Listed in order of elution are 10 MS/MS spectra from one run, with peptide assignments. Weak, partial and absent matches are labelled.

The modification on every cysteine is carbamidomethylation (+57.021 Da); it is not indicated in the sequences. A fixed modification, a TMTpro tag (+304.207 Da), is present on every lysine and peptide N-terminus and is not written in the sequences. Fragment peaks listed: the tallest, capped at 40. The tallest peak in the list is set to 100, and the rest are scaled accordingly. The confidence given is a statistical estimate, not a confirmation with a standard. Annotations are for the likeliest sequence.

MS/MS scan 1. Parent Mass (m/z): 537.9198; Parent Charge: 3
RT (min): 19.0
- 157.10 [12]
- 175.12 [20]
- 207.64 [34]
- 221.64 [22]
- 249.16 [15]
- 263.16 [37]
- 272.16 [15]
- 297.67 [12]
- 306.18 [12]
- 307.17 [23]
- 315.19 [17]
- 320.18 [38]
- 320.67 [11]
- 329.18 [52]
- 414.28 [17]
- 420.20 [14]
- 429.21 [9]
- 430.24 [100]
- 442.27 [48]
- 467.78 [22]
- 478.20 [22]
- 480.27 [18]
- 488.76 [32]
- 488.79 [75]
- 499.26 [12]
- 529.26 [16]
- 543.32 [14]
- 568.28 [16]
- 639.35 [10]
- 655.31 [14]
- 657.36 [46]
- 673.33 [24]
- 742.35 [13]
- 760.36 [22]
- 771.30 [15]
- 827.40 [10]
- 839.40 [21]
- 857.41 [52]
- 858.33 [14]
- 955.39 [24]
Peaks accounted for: 175.12 -> y1; 430.24 -> y4; 771.30 -> y7; 858.33 -> y8; 955.39 -> y9; 478.20 -> y9²⁺; 442.27 -> b1; 221.64 -> b1²⁺; 543.32 -> b2; 272.16 -> b2²⁺; 657.36 -> b3; 329.18 -> b3²⁺; 499.26 -> y5-H3PO4; 673.33 -> y7-H3PO4; 760.36 -> y8-H3PO4; 857.41 -> y9-H3PO4; 429.21 -> y9-H3PO4²⁺; 263.16 -> b2-H2O²⁺; 639.35 -> b3-H2O; 320.18 -> b3-H2O²⁺; 320.67 -> b3-NH3²⁺; 414.28 -> a1
Peptide candidates:
1) HTNPSSSS(ph)PGTR - 0.95
Source protein: Transforming growth factor-beta receptor-associated protein 1 (TGFBRAP1, Q8WUH2) | Species: Homo sapiens | Observed mass: 1610.738 Da

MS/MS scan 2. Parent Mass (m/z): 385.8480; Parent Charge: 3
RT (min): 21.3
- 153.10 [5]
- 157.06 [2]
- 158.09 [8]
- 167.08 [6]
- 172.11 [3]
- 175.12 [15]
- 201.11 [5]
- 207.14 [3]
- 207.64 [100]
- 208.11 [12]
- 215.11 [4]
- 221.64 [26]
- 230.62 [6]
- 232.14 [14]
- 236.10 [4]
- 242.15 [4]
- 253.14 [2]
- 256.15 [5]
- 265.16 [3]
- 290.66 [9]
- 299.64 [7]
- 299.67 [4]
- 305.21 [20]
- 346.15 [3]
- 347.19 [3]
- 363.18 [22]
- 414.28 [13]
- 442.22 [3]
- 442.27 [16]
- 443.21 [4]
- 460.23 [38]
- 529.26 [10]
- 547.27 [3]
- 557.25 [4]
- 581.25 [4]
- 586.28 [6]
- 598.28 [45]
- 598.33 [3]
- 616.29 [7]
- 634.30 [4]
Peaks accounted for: 175.12 -> y1; 232.14 -> y2; 363.18 -> y3; 460.23 -> y4; 230.62 -> y4²⁺; 547.27 -> y5; 442.27 -> b1; 221.64 -> b1²⁺; 158.09 -> y1-NH3; 215.11 -> y2-NH3; 346.15 -> y3-NH3; 443.21 -> y4-NH3; 529.26 -> y5-H2O; 616.29 -> y6-H3PO4; 256.15 -> b2-H3PO4²⁺; 598.33 -> b3-H3PO4; 299.67 -> b3-H3PO4²⁺; 442.22 -> b6-H3PO4²⁺; 414.28 -> a1; 305.21 -> whole tag
Peptide candidates:
1) HS(ph)SPMGR - 0.55
2) HSS(ph)PMGR - 0.40
The peaks do not settle the modification site.
Source protein: CAP-Gly domain-containing linker protein 2 (CLIP2, Q9UDT6) | Species: Homo sapiens | Observed mass: 1154.522 Da

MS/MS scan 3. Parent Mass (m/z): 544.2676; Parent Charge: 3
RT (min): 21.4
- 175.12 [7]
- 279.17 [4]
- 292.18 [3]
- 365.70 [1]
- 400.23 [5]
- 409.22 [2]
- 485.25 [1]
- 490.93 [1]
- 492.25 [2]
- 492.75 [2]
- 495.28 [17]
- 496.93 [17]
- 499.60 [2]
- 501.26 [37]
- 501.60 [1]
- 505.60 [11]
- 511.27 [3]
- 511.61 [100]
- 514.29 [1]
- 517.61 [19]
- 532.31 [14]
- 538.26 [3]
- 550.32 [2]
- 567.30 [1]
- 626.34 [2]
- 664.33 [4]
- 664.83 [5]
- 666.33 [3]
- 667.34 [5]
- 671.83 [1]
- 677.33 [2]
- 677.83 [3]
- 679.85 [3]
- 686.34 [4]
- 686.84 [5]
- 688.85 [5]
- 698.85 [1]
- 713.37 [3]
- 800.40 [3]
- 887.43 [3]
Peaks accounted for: 175.12 -> y1; 400.23 -> y3; 365.70 -> y6²⁺; 409.22 -> y7²⁺; 501.26 -> y9²⁺; 626.34 -> y5-NH3; 713.37 -> y6-NH3; 800.40 -> y7-NH3; 887.43 -> y8-NH3; 492.25 -> y9-H2O²⁺; 492.75 -> y9-NH3²⁺; 532.31 -> b3-H3PO4; 567.30 -> b9-H3PO4²⁺; 679.85 -> b11-H3PO4²⁺; 511.61 -> precursor-H3PO4³⁺; 538.26 -> precursor-H2O³⁺
Peptide candidates:
1) GTS(ph)PSSSSRPQR - 0.80
Observed mass: 1629.781 Da

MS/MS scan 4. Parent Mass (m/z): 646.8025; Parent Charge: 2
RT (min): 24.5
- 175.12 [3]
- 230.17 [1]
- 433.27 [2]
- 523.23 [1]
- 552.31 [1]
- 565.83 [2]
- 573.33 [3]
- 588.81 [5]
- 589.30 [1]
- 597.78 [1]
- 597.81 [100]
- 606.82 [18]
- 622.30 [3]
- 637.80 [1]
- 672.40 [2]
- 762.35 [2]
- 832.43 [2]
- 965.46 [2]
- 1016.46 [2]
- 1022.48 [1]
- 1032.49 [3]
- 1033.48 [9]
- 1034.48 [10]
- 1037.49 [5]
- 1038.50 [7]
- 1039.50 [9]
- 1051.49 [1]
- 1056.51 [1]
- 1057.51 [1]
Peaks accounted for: 175.12 -> y1; 523.23 -> y4; 622.30 -> y5; 433.27 -> b1; 762.35 -> y7-H3PO4; 573.33 -> b3-H3PO4; 672.40 -> b4-H3PO4; 832.43 -> b5-H3PO4; 597.81 -> precursor-H3PO4²⁺; 637.80 -> precursor-H2O²⁺
Peptide candidates:
1) QAS(ph)VCSTR - 0.99
Source protein: Bridge-like lipid transfer protein family member 1 (BLTP1, Q2LD37) | Species: Homo sapiens | Observed mass: 1291.590 Da

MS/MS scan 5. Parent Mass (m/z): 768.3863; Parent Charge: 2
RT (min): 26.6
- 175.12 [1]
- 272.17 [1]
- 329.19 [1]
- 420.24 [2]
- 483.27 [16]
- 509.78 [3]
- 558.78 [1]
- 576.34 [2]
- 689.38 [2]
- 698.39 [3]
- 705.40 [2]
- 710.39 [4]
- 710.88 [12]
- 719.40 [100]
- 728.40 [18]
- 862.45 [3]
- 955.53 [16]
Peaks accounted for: 175.12 -> y1; 272.17 -> y2; 329.19 -> y3; 483.27 -> y5; 420.24 -> b1; 576.34 -> b2; 862.45 -> y10-H3PO4; 509.78 -> y11-H3PO4²⁺; 955.53 -> b7-H3PO4; 719.40 -> precursor-H3PO4²⁺
Peptide candidates:
1) DRPVGGS(ph)PGGPR - 0.99
Source protein: E3 ubiquitin-protein ligase ZNRF2 (ZNRF2, Q8NHG8) | Species: Homo sapiens | Observed mass: 1534.758 Da

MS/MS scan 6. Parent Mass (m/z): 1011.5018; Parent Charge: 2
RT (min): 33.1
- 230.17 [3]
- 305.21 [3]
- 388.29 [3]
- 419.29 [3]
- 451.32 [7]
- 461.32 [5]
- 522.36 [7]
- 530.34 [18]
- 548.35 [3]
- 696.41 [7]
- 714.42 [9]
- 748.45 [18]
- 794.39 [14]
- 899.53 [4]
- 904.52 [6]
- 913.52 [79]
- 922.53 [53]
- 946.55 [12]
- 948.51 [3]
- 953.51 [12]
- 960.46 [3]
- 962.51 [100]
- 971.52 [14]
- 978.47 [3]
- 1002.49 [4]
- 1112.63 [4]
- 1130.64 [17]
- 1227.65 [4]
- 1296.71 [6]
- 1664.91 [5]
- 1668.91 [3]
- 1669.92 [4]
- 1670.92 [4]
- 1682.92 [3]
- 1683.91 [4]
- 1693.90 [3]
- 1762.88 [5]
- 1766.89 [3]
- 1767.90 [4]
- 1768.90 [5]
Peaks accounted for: 451.32 -> y1; 522.36 -> y2; 748.45 -> y4; 946.55 -> y6; 1130.64 -> y8; 461.32 -> b1; 1112.63 -> y8-H2O; 1296.71 -> y10-H3PO4; 530.34 -> b2-H3PO4; 794.39 -> b4-H3PO4; 978.47 -> b6-H3PO4; 962.51 -> precursor-H3PO4²⁺; 1002.49 -> precursor-H2O²⁺; 305.21 -> whole tag
Peptide candidates:
1) RS(ph)PS(ph)PSPTPEAK - 0.85
2) RS(ph)PSPS(ph)PTPEAK - 0.10
The peaks do not settle the modification site.
Source protein: SWI/SNF complex subunit SMARCC2 (SMARCC2, Q8TAQ2) | Species: Homo sapiens | Observed mass: 2020.989 Da

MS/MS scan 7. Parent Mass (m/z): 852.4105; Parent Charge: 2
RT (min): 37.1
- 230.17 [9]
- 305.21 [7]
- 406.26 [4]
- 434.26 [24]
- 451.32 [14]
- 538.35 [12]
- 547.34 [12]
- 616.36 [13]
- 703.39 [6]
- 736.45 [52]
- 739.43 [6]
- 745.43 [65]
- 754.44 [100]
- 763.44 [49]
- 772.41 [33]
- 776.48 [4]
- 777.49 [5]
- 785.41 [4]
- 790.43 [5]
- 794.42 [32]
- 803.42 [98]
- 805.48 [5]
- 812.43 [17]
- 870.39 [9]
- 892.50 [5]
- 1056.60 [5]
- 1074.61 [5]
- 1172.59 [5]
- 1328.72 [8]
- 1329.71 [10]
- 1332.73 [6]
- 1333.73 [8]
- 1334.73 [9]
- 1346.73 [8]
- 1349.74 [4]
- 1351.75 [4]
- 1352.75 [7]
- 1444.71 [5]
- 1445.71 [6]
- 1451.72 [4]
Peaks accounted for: 451.32 -> y1; 538.35 -> y2; 736.45 -> y4; 434.26 -> b1; 547.34 -> b2; 805.48 -> y5-H3PO4; 892.50 -> y6-H3PO4; 1172.59 -> y8-H3PO4; 616.36 -> b3-H3PO4; 703.39 -> b4-H3PO4; 870.39 -> b5-H3PO4; 406.26 -> a1; 803.42 -> precursor-H3PO4²⁺; 305.21 -> whole tag
Peptide candidates:
1) EIS(ph)SS(ph)PTSK - 0.90
2) EISS(ph)S(ph)PTSK - 0.05
The peaks do not settle the modification site.
Source protein: Serine/arginine repetitive matrix protein 2 (SRRM2, Q9UQ35) | Species: Homo sapiens | Observed mass: 1702.806 Da

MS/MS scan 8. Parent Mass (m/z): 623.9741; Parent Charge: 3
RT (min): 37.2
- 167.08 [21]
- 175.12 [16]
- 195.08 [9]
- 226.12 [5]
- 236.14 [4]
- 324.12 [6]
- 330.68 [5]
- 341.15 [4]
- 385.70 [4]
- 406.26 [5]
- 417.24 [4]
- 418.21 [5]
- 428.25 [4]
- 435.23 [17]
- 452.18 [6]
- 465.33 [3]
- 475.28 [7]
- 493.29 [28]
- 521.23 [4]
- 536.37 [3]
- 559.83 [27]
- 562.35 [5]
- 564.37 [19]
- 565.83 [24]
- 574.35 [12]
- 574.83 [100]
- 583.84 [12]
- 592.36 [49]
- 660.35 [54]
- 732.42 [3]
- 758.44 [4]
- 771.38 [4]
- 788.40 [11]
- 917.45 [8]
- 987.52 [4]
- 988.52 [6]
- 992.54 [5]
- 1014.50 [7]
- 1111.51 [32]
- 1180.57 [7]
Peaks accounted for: 175.12 -> y1; 435.23 -> y3; 660.35 -> y5; 330.68 -> y5²⁺; 788.40 -> y6; 917.45 -> y7; 1014.50 -> y8; 406.26 -> b1; 493.29 -> b2; 592.36 -> b3; 418.21 -> y3-NH3; 771.38 -> y6-NH3; 1180.57 -> y10-H3PO4; 475.28 -> b2-H2O; 574.35 -> b3-H2O; 758.44 -> b5-H3PO4; 564.37 -> a3; 226.12 -> QP internal
Peptide candidates:
1) TSVPS(ph)PEQPQPYR - 0.99
Source protein: DENN domain-containing protein 1A (DENND1A, Q8TEH3) | Species: Homo sapiens | Observed mass: 1868.900 Da

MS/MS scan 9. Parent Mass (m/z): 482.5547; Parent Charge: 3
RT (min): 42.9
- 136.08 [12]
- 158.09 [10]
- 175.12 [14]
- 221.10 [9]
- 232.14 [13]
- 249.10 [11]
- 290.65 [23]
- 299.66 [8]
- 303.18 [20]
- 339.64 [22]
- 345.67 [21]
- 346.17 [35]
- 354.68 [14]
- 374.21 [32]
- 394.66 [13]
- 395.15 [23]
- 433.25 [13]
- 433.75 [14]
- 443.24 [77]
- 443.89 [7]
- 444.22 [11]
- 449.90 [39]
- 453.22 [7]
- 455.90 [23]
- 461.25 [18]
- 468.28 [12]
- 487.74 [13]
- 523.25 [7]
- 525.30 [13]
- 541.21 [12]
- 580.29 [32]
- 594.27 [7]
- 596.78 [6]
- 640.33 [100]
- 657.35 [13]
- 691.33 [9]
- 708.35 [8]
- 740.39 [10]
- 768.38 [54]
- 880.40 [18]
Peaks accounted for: 175.12 -> y1; 232.14 -> y2; 303.18 -> y3; 374.21 -> y4; 541.21 -> y5; 339.64 -> y6²⁺; 468.28 -> b1; 525.30 -> b2; 640.33 -> b3; 768.38 -> b4; 453.22 -> b5²⁺; 158.09 -> y1-NH3; 443.24 -> y5-H3PO4; 580.29 -> y6-H3PO4; 290.65 -> y6-H3PO4²⁺; 708.35 -> y7-H3PO4; 354.68 -> y7-H3PO4²⁺; 394.66 -> y7-H2O²⁺; 395.15 -> y7-NH3²⁺; 880.40 -> y9-H3PO4; 444.22 -> b5-H2O²⁺; 487.74 -> b6-H3PO4²⁺; 523.25 -> b7-H3PO4²⁺; 740.39 -> a4; 449.90 -> precursor-H3PO4³⁺; 136.08 -> Imm-Y
Peptide candidates:
1) YGDQHS(ph)AAGR - 0.99
Source protein: Protein furry homolog-like (FRYL, O94915) | Species: Homo sapiens | Observed mass: 1444.642 Da

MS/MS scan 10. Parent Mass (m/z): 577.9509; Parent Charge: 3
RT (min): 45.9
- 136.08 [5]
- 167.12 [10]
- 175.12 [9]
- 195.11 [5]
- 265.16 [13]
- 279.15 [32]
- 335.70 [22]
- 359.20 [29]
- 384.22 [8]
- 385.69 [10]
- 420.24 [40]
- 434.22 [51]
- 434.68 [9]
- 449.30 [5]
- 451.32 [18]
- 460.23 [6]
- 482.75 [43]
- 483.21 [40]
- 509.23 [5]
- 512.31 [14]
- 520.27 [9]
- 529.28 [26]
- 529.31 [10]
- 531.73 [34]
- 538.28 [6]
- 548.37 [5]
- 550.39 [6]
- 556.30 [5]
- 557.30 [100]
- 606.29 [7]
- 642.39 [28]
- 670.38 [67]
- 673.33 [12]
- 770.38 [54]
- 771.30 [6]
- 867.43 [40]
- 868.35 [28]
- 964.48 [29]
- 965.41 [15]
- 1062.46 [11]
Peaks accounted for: 175.12 -> y1; 359.20 -> y3; 771.30 -> y7; 868.35 -> y8; 434.68 -> y8²⁺; 965.41 -> y9; 483.21 -> y9²⁺; 1062.46 -> y10; 531.73 -> y10²⁺; 420.24 -> b1; 557.30 -> b2; 279.15 -> b2²⁺; 670.38 -> b3; 335.70 -> b3²⁺; 384.22 -> b4²⁺; 673.33 -> y7-H3PO4; 770.38 -> y8-H3PO4; 385.69 -> y8-H3PO4²⁺; 867.43 -> y9-H3PO4; 434.22 -> y9-H3PO4²⁺; 964.48 -> y10-H3PO4; 482.75 -> y10-H3PO4²⁺; 529.31 -> a2; 642.39 -> a3; 167.12 -> PP-CO internal; 195.11 -> PP internal
Peptide candidates:
1) DHLPPPSSAS(ph)PSR - 0.80
2) DHLPPPSS(ph)ASPSR - 0.15
3) DHLPPPS(ph)SASPSR - 0.05
The peaks do not settle the modification site.
Source protein: UV-stimulated scaffold protein A (UVSSA, Q2YD98) | Species: Homo sapiens | Observed mass: 1730.831 Da

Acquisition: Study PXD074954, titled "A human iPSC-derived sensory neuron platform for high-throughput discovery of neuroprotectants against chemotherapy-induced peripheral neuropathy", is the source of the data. Material from Homo sapiens was analysed. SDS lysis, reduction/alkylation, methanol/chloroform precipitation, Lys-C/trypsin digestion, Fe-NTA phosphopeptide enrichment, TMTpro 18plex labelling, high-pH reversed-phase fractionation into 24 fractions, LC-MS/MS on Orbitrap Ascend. Protease used: trypsin. MS/MS on Orbitrap Ascend, fragmentation by HCD.